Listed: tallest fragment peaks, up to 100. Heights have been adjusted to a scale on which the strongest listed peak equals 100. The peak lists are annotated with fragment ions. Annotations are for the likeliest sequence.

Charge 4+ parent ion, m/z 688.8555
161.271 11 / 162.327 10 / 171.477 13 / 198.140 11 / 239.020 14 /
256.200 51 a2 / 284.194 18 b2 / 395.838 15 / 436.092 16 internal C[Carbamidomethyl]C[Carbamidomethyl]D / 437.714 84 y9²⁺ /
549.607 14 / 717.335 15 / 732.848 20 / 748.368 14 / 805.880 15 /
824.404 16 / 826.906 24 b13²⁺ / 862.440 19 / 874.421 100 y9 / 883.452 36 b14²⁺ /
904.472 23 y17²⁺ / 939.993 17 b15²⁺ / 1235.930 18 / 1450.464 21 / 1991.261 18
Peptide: [Carbamidomethyl]-LIC[Carbamidomethyl]C[Carbamidomethyl]DILDVLDKHLIPAANTGESK
Probability: 0.30
Precursor neutral mass: 2751.393 Da

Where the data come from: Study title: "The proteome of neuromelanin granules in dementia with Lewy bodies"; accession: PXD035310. The sample was taken from Homo sapiens. The proteins underwent trypsin digestion. Tandem mass spectra were obtained on Orbitrap Fusion Lumos by means of HCD fragmentation.